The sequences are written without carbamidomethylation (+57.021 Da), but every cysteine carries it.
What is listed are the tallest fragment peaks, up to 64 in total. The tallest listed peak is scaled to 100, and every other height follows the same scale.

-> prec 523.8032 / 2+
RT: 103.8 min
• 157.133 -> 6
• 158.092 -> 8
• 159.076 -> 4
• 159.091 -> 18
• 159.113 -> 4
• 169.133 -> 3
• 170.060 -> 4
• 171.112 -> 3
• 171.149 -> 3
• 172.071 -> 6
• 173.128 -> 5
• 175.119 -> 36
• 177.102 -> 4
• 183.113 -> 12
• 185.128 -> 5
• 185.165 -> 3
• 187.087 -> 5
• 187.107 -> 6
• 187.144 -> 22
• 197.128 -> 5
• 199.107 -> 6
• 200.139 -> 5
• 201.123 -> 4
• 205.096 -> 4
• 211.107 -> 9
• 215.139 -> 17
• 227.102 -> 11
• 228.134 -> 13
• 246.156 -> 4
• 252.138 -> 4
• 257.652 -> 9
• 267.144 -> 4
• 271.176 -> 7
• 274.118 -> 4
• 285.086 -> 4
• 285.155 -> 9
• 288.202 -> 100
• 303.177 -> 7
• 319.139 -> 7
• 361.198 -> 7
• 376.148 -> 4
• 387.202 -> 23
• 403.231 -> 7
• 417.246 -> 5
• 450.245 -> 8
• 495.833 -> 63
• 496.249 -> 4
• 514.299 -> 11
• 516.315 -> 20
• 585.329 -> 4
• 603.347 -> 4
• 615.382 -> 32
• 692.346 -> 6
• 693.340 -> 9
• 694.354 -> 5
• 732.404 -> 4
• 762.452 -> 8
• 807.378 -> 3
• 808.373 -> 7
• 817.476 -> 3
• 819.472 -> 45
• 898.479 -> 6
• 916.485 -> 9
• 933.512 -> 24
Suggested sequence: INGFVLDLR (0.99)
Mods: none | Monoisotopic mass: 1045.5920 Da | Precursor error: -0.2 ppm | Bonds covered: 8 of 8 | Protein match: Carboxyl-terminal protease family protein (SPO3812, Q5LLV9) | Residues: 231-239 | Protein's organism: Ruegeria pomeroyi | Precursor neutral mass: 1045.592 Da | Order taken from the database: none
Labelled peaks: y1-NH3 = 158.092, internal-NG = 172.071, y1 = 175.119, internal-GF-CO = 177.102, a2 = 200.139, internal-GF = 205.096, b2-NH3 = 211.107, b2 = 228.134, b3-H2O = 267.144, y2-NH3 = 271.176, b3 = 285.155, y2 = 288.202, internal-NGF = 319.139, y3 = 403.231, internal-GFVL = 417.246, y4 = 516.315, y5 = 615.382, y6 = 762.452, y7 = 819.472, y8-NH3 = 916.485, y8 = 933.512

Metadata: Species listed for the study: Alteromonas macleodii and Ruegeria pomeroyi DSS-3. The peptides result from digestion with trypsin. Mass spectrometer used: Orbitrap Fusion.